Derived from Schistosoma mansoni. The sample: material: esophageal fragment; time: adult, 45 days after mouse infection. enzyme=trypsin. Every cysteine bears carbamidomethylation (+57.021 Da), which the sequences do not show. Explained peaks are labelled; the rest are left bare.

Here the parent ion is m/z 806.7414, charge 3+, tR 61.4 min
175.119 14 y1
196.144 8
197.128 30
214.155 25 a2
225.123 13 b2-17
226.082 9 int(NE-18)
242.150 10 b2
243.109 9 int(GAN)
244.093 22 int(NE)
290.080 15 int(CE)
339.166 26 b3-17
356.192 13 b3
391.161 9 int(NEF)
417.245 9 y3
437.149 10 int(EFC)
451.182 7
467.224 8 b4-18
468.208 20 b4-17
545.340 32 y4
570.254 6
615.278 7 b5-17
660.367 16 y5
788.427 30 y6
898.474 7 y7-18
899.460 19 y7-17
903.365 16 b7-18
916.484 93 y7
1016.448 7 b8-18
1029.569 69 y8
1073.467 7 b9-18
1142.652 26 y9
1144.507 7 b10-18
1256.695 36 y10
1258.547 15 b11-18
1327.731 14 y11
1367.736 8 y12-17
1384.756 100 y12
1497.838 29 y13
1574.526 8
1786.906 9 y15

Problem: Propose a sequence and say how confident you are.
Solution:
- QLNEFCEIGANLIQQDKLER (confidence 0.99)

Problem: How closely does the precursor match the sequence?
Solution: Taking 806.7409 as the calculated m/z, the error equals +0.6 ppm.

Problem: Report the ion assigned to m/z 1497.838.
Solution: m/z 1497.838, ion y13, the last 13 residues (IGANLIQQDKLER), charge 1+.

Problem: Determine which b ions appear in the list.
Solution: b2 and b3.